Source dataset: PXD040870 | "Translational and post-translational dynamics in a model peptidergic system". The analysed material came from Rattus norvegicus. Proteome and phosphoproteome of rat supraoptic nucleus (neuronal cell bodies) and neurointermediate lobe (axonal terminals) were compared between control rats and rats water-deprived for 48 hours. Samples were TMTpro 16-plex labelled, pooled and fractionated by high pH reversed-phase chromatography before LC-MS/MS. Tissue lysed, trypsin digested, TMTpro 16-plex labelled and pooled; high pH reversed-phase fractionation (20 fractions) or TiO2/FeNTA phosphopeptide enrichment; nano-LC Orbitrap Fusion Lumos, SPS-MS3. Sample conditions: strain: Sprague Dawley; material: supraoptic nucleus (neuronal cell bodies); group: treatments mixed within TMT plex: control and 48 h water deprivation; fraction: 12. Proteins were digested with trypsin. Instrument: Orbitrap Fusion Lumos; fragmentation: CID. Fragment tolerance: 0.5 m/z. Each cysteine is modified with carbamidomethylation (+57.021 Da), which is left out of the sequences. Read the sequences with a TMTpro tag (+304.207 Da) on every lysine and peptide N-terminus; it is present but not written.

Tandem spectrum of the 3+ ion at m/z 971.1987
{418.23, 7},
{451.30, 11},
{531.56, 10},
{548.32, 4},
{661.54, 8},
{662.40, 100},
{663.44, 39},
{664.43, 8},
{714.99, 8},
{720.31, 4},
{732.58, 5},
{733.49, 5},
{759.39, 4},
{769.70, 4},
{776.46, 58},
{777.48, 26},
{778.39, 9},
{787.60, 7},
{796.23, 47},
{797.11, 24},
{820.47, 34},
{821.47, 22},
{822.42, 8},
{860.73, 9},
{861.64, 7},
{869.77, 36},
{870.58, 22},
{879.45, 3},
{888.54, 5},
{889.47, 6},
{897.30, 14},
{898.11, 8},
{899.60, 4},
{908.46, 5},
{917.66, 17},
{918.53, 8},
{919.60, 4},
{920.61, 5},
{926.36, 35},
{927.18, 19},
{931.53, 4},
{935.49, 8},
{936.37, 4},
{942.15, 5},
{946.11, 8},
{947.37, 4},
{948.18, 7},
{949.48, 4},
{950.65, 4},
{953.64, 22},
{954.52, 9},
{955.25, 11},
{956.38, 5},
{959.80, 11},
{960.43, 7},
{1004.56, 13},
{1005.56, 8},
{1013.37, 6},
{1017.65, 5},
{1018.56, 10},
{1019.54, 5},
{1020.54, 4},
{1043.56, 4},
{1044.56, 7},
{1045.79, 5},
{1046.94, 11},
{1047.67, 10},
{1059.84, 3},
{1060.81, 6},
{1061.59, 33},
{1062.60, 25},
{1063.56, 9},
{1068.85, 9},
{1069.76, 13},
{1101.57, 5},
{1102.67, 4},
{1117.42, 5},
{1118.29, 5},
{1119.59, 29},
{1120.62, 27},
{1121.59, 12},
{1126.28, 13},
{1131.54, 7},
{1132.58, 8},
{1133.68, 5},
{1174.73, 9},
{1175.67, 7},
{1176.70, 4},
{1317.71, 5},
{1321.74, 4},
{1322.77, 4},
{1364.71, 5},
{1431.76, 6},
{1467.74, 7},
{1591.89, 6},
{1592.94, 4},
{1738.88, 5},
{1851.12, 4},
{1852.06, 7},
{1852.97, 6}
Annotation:
b1: 418.23
y1: 451.30
y7++: 531.56
y2-NH3: 548.32
y3: 662.40
y3 isotope: 663.44
y4-NH3: 759.39
y4: 776.46
y4 isotope: 777.48
b12++: 796.23
b5: 820.47
b5 isotope: 821.47
b13-H2O++: 860.73
b13++: 869.77
y13++: 897.30
b14++: 926.36
y6: 1004.56
y6 isotope: 1005.56
b7: 1018.56
b7 isotope: 1019.54
y7-H2O: 1043.56
y7-NH3: 1044.56
y16++: 1046.94
y7: 1061.59
y7 isotope: 1062.60
b17++: 1068.85
b8-H2O: 1101.57
b8-H2O isotope: 1102.67
b8: 1119.59
y8: 1174.73
y8 isotope: 1175.67
y9: 1321.74
y9 isotope: 1322.77
b14: 1851.12
Candidate: IEGSEPTTPFNLFIGN[+0.9840]LNPNK [fairly high, 90%]; IEGSEPTTPFNLFIGNLN[+0.9840]PNK [very low, 10%]
Molecular formula: C120[13C]14H209N27[15N]4O40
Calculated monoisotopic mass: 2910.5624 Da
Explained intensity: 56%
Backbone bonds with an ion: 11 of 20
Source protein: Nucleolin (Ncl, P13383)
Location: 302-322
Observed mass: 2910.574 Da